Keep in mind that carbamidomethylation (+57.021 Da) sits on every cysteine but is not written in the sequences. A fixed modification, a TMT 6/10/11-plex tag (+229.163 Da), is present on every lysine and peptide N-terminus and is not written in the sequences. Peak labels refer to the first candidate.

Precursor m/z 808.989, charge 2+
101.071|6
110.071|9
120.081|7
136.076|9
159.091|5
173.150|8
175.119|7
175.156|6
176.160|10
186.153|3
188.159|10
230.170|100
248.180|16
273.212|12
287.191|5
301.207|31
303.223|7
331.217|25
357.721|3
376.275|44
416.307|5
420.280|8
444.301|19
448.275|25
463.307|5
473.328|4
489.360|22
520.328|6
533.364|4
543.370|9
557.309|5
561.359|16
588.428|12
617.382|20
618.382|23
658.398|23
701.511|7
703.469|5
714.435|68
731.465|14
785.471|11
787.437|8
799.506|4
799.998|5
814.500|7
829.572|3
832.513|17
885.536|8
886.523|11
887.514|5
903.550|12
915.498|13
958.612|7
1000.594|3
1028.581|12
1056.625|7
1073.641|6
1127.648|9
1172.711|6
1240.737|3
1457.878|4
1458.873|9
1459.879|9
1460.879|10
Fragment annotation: 376.275 y1 | 463.307 y2 | 520.328 y3 | 617.382 y4 | 714.435 y5 | 785.471 y6 | 886.523 y7 | 1056.625 y9 | 301.207 b1 | 448.275 b2 | 561.359 b3 | 618.382 b4 | 731.465 b5 | 832.513 b6 | 903.550 b7 | 1000.594 b8 | 814.500 b6-H2O | 885.536 b7-H2O | 273.212 a1 | 420.280 a2 | 533.364 a3 | 703.469 a5 | 120.081 imm(F) | 230.170 intact tag
Peptide: AFLGLTAPPGSK, 99%
Mods: only the fixed ones
Molecular formula: C70[13C]8H127N15[15N]2O19
Share of listed intensity explained: 57%
Backbone bonds with an ion: 11 of 11
Source protein: SH3 domain-binding glutamic acid-rich-like protein 1 (SH3BGRL, A0A669F260)
Position in protein: 91-102
Measured neutral mass: 1615.963 Da
Specificity: one end was not made by the enzyme
Residues whose order the peaks leave open: none

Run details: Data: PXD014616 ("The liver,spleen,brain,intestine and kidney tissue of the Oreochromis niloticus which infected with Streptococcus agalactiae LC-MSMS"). Sampled organism(s): Oreochromis niloticus niloticus. Conditions of this sample: fraction: 10. Protein cleavage by trypsin. Instrument: Q Exactive (fragmentation by HCD).